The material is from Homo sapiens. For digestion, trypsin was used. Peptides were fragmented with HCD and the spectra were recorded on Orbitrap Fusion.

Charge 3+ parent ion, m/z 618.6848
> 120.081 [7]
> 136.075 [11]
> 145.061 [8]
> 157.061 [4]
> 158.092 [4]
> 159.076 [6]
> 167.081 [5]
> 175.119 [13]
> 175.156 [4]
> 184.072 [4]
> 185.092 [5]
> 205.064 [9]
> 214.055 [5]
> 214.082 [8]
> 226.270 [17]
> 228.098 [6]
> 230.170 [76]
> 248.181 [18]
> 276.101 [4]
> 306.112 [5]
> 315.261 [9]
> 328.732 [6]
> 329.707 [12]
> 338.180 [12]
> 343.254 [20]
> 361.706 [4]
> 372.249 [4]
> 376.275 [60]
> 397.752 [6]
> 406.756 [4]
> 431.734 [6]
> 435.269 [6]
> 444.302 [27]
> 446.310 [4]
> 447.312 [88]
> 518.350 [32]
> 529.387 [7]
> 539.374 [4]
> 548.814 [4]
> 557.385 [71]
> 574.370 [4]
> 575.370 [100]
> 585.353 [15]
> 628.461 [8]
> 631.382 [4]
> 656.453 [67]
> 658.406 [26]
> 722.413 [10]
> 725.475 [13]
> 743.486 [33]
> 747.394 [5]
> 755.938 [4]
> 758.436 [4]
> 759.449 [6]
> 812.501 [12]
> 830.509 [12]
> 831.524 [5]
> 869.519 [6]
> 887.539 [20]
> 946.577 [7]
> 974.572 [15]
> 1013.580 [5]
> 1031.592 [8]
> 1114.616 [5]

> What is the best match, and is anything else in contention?
- [+229.1629]-ITLVSSGSGTM[+15.9949]GAAK[+229.1629] (confidence 0.99)

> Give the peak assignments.
int(SG) = 145.061, int(GT) = 159.076, int(M[+15.9949]G) = 205.064, whole tag = 230.170, int(M[+15.9949]GA) = 276.101, int(GTM[+15.9949]) = 306.112, a1 = 315.261, y5-CH4SO++ = 329.707, b1 = 343.254, y5++ = 361.706, y1 = 376.275, y7-H2O++ = 431.734, b2 = 444.302, y2 = 447.312, y3 = 518.350, a3 = 529.387, b3-H2O = 539.374, b3 = 557.385, y4 = 575.370, a4 = 628.461, b4 = 656.453, y5-CH4SO = 658.406, y5 = 722.413, b5-H2O = 725.475, b5 = 743.486, y14-H2O++ = 747.394, b6-H2O = 812.501, b7 = 887.539, a8 = 946.577, b8 = 974.572, b9-H2O = 1013.580, b9 = 1031.592